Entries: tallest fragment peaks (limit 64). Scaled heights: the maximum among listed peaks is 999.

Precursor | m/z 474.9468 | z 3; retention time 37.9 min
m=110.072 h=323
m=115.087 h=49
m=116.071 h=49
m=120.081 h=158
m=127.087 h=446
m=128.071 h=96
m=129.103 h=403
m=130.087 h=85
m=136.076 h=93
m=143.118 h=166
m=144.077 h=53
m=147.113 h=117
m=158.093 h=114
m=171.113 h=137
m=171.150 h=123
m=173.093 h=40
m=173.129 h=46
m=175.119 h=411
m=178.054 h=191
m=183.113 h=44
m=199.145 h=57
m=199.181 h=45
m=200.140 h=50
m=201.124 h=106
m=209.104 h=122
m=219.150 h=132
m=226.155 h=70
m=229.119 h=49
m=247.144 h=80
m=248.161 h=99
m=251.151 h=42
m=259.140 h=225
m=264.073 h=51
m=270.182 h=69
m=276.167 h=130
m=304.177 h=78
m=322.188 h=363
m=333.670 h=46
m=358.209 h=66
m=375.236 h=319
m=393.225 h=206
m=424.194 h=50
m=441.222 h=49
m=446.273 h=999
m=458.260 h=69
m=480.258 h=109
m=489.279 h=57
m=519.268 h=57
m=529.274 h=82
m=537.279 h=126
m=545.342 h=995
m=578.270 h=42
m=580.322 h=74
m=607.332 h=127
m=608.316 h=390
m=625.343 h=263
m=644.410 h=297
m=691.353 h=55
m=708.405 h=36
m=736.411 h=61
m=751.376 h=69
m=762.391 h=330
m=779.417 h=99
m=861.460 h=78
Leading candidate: ALHASGAK(+43.01)VVAVTR
How sure: 90%
Could also be: -
Formula: C61H107N21O18
Error: +5.8 ppm
Matched intensity: 67%
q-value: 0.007
Protein: Carbonyl reductase [NADPH] 2 (Cbr2, P08074)
Location: 26-39
Organism: Mus musculus
Residues whose order the peaks leave open: A1-H3
Ions assigned:
m=110.072 h=323 Imm-H
m=115.087 h=49 none
m=116.071 h=49 none
m=120.081 h=158 none
m=127.087 h=446 none
m=128.071 h=96 none
m=129.103 h=403 none
m=130.087 h=85 none
m=136.076 h=93 none
m=143.118 h=166 VA-CO internal
m=144.077 h=53 none
m=147.113 h=117 none
m=158.093 h=114 y1-NH3
m=171.113 h=137 VA internal
m=171.150 h=123 VV-CO internal
m=173.093 h=40 none
m=173.129 h=46 VT-CO internal
m=175.119 h=411 y1
m=178.054 h=191 none
m=183.113 h=44 VT-H2O internal
m=199.145 h=57 VV internal
m=199.181 h=45 none
m=200.140 h=50 none
m=201.124 h=106 VT internal
m=209.104 h=122 HA internal
m=219.150 h=132 none
m=226.155 h=70 none
m=229.119 h=49 none
m=247.144 h=80 none
m=248.161 h=99 none
m=251.151 h=42 LH internal
m=259.140 h=225 y2-NH3
m=264.073 h=51 none
m=270.182 h=69 VVA internal
m=276.167 h=130 y2
m=304.177 h=78 b3-H2O
m=322.188 h=363 b3
m=333.670 h=46 none
m=358.209 h=66 y3-NH3
m=375.236 h=319 y3
m=393.225 h=206 b4
m=424.194 h=50 none
m=441.222 h=49 none
m=446.273 h=999 y4
m=458.260 h=69 none
m=480.258 h=109 b5
m=489.279 h=57 b10++
m=519.268 h=57 b6-H2O
m=529.274 h=82 none
m=537.279 h=126 b6
m=545.342 h=995 y5
m=578.270 h=42 none
m=580.322 h=74 a7
m=607.332 h=127 none
m=608.316 h=390 b7
m=625.343 h=263 none
m=644.410 h=297 y6
m=691.353 h=55 none
m=708.405 h=36 none
m=736.411 h=61 none
m=751.376 h=69 none
m=762.391 h=330 b8-NH3
m=779.417 h=99 b8
m=861.460 h=78 b9-NH3

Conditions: Sample source (organism): Mus musculus. Experimental condition: strain: C57BL/6J; material: isolated lung alveolar type 2 cells; genotype: Sftpc I73T knock-in with Emc3 deletion in AT2 cells (I73T/CreERT;Emc3 flox/flox). The protease used was trypsin. The fragmentation method was HCD, and the measurements were made on Q Exactive HF.